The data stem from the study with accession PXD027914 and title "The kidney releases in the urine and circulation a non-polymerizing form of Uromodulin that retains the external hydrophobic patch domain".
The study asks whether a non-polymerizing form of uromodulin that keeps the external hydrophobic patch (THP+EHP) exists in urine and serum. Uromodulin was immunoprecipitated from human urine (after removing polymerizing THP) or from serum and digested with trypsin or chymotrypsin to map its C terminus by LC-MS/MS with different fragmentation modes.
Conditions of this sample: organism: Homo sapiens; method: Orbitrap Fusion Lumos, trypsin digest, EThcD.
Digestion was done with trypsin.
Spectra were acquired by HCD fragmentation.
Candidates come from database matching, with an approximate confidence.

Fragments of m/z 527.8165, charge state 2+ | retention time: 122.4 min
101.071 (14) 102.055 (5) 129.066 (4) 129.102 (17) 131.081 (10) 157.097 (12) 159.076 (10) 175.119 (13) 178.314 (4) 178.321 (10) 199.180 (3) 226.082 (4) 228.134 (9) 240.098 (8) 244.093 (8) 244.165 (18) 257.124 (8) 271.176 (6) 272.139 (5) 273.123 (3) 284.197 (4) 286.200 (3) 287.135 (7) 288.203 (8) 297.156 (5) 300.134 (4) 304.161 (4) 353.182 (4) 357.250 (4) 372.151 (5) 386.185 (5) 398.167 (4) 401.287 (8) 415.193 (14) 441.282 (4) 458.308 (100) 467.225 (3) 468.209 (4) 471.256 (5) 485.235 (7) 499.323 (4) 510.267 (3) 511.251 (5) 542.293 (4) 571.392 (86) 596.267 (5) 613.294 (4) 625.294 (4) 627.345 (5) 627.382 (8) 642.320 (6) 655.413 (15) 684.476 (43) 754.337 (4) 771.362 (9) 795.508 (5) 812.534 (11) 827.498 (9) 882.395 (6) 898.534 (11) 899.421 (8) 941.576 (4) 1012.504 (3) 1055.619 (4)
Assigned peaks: 244.165 y2+ +PK, 357.250 y3+ +I, 499.323 y5+ +AA, 627.382 y6+ +Q, 827.498 y8+ +SL, 898.534 y9+ +A, 157.097 b1+ +(carb)-I, 228.134 b2+ +A, 627.345 b6+, 297.156 b3-H2O+, 129.102 a1+, 101.071 imm. Q
Peptide: (carb)-IASLQAAIPK
Probability: 0.90
Could also be: n/a
Elemental formula: C47H83N13O14
Precursor error: +0.2 ppm
Intensity explained: 18%
Backbone bonds with an ion: 7 of 9
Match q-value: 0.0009
Neutral mass: 1053.618 Da
Residues the ladder does not order: S3-L4, P9-K10